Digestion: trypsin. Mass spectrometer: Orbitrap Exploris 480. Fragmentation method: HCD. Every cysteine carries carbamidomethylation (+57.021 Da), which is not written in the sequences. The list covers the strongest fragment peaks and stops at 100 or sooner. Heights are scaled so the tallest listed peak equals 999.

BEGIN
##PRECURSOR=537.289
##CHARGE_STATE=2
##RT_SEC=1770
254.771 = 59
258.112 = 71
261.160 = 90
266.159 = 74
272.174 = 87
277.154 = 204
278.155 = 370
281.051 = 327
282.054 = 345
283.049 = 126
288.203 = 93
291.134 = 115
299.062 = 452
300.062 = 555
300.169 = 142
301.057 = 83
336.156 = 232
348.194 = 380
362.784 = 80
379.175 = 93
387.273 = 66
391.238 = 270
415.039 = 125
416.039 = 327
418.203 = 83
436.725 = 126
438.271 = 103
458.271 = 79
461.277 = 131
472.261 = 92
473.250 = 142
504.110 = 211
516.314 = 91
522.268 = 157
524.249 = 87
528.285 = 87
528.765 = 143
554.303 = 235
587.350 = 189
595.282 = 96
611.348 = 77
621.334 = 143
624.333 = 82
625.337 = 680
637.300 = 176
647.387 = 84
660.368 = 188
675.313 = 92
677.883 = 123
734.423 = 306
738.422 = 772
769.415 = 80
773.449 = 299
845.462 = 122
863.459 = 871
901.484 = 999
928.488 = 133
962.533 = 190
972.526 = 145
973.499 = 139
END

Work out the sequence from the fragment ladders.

Converting the precursor at m/z 537.289 (2+) to neutral mass gives 1072.563 Da.

y series (read from the C-terminus; start 19.018, water plus a proton):
y2 278.155: +259.137 = possibly K + M
y3 391.238: +113.083 = L/I
y4 554.303: +163.065 = Y
y5 625.337: +71.034 = A
y6 738.422: +113.085 = L/I
y7 901.484: +163.062 = Y
y8 972.526: +71.042 = A
MH+ exceeds the last y ion by 101.04, corresponding to T

Combined: TAYLAYL(259.137 Da). These steps give only the mass of each gap. L stands for leucine or isoleucine, which have the same mass.

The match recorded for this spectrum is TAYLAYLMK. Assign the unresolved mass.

MK accounts for the 259.137 gap (calc. 259.135).
Total: 1072.563 Da calculated, 1072.563 Da from the precursor.

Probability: 99%
Peak assignments: 901.484: y7; 738.422: y6; 625.337: y5; 348.194: internal-AYL; 278.155: y2; 391.238: y3; 554.303: y4; 336.156: b3; 972.526: y8; 461.277: internal-LAYL; 528.285: parent-18^2+